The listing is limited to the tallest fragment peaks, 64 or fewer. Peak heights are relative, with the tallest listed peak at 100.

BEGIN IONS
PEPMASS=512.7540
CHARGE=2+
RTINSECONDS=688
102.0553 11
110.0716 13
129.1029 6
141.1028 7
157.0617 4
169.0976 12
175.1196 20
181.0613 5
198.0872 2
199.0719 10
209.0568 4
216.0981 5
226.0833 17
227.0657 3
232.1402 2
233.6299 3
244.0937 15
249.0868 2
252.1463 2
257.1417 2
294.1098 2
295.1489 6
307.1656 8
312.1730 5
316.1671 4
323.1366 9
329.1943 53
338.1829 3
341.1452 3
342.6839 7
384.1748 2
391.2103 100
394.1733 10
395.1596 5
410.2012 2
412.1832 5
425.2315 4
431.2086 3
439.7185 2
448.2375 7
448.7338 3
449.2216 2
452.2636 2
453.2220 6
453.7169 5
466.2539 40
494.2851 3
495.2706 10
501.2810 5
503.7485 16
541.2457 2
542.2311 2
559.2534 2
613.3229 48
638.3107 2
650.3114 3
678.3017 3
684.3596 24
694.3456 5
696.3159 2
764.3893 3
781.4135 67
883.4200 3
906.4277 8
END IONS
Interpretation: ENPAFHPGR (near certain, 99%)
Monoisotopic mass: 1023.4886 Da; Precursor error: +4.7 ppm; Intensity explained: 81%; Bonds covered: 7 of 8; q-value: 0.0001; Residues the ladder does not order: E1-N2
Matched peaks: 175.1196 is y1 | 232.1402 is y2 | 329.1943 is y3 | 466.2539 is y4 | 233.6299 is y4^2 | 613.3229 is y5 | 307.1656 is y5^2 | 684.3596 is y6 | 342.6839 is y6^2 | 781.4135 is y7 | 391.2103 is y7^2 | 244.0937 is b2 | 341.1452 is b3 | 412.1832 is b4 | 559.2534 is b5 | 696.3159 is b6 | 764.3893 is y7-NH3 | 439.7185 is y8-NH3^2 | 226.0833 is b2-H2O | 227.0657 is b2-NH3 | 323.1366 is b3-H2O | 394.1733 is b4-H2O | 395.1596 is b4-NH3 | 541.2457 is b5-H2O | 542.2311 is b5-NH3 | 678.3017 is b6-H2O | 102.0553 is a1 | 216.0981 is a2 | 503.7485 is p-H2O^2 | 141.1028 is int. PA-CO | 169.0976 is int. PA | 316.1671 is int. PAF | 110.0716 is immonium H

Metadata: Species: Desulfofundulus sp. TPOSR. Recorded for this sample: strain: TPOSR (DSM 110707); genome: GCF_011393055.1; material: cells; treatment: lactate (20 mM) as electron donor; time: mid-exponential phase. Cleavage enzyme: trypsin. Fragmentation by HCD; spectra measured on Orbitrap Exploris 480.